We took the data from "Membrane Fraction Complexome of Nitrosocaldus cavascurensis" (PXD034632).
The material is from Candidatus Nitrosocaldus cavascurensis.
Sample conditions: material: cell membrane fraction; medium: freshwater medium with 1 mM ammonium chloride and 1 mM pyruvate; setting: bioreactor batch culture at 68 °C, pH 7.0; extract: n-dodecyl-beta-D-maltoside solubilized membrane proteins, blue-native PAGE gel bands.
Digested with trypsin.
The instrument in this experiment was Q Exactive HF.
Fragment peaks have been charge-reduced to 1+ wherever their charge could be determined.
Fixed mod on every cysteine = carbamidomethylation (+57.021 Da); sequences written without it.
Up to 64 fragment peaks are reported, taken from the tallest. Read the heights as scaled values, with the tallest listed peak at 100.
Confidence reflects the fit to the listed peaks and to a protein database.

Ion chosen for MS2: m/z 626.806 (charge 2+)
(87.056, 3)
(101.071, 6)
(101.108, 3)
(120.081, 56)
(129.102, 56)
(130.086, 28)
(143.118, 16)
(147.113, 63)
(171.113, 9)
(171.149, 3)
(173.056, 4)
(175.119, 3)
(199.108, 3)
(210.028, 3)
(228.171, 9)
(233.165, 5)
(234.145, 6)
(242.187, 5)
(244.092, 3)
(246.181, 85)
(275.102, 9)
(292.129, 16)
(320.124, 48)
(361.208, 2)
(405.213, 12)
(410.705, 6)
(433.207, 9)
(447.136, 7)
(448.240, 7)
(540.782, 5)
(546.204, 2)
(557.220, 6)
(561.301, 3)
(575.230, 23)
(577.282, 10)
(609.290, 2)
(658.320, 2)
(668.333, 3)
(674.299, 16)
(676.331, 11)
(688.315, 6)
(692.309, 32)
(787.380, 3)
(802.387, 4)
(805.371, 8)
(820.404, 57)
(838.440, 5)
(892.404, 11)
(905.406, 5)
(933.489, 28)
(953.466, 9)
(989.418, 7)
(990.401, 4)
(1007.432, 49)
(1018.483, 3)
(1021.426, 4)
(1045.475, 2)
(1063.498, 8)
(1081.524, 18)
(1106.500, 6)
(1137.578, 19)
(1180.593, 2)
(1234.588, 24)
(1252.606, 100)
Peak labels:
y1+ +K	147.113
y2+ +V	246.181
y3+ +D	361.208
y4+ +S	448.240
y5+ +E	577.282
y6+ +D	692.309
y7+ +K	820.404
y7++	410.705
y8+ +I	933.489
y9++ +F	540.782
y10+ +G	1137.578
b2+ +N(+0.98)G	173.056
b3+ +F	320.124
b4+ +I	433.207
b5+ +K	561.301
b6+ +D	676.331
b7+ +E	805.371
b8+ +S	892.404
b9+ +D	1007.432
b10+ +V	1106.500
y1-H2O+	129.102
y1-NH3+	130.086
y2-H2O+	228.171
y6-H2O+	674.299
y7-H2O+	802.387
b6-H2O+	658.320
b9-H2O+	989.418
b9-NH3+	990.401
a3+	292.129
a4+	405.213
prec+	1252.606
int. IK	242.187
int. DESD	447.136
Imm-K	101.108
Imm-F	120.081
Potential peptides:
1. N(+0.98)GFIKDESDVK, confident
Chemical formula: C54H85N13O21
Intensity explained: 80%
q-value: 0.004
Protein: Exosortase/archaeosortase family protein (NCAV_0569, A0A2K5AQ47)
Protein positions: 547-557
Taxon: Candidatus Nitrosocaldus
Order not shown by the fragments: none